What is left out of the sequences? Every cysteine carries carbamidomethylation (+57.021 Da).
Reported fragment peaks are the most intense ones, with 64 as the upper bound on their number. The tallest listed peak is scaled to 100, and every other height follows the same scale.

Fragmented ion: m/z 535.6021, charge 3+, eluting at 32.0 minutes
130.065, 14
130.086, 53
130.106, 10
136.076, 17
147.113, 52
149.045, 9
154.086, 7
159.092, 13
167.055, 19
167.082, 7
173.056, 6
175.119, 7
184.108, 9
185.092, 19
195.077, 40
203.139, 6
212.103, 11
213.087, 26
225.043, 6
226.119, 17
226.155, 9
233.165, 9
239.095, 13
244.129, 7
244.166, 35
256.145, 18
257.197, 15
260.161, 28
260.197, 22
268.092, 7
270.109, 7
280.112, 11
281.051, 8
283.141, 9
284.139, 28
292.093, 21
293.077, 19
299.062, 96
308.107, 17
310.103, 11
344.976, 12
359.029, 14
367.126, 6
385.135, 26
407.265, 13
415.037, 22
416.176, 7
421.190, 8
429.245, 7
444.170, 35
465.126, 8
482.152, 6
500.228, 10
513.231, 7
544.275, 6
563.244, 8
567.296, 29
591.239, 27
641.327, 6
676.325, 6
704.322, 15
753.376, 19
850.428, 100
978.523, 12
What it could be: {"NPDGDKKPWCFIK": 0.99}
Chemical formula: C73H109N19O20S
Cleavages seen: 8 of 12
Organism: Equus caballus
Precursor neutral mass: 1603.784 Da
Identified fragments:
m/z 147.11: y1
m/z 260.20: y2
m/z 407.27: y3
m/z 567.30: y4
m/z 753.38: y5
m/z 850.43: y6
m/z 978.52: y7
m/z 212.10: b2
m/z 130.09: y1-17
m/z 195.08: b2-17
m/z 310.10: b3-17
m/z 367.13: b4-17
m/z 482.15: b5-17
m/z 184.11: a2
m/z 270.11: PDG internal
m/z 385.14: PDGD internal
m/z 416.18: DGDK internal
m/z 421.19: CFI internal
m/z 429.25: GDKK internal
m/z 444.17: PWC internal
m/z 513.23: PDGDK internal
m/z 591.24: PWCF internal
m/z 641.33: PDGDKK internal
m/z 704.32: PWCFI internal
m/z 159.09: immonium W

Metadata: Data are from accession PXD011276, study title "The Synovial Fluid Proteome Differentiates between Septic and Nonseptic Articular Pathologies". Organism(s): Equus caballus. Sample details: material: synovial fluid; health: healthy; collection: post mortem, abattoir; extract: ProteoMiner low-abundance protein enrichment, on-bead tryptic digest. Peptides were generated by digestion with trypsin. The instrument was Q Exactive.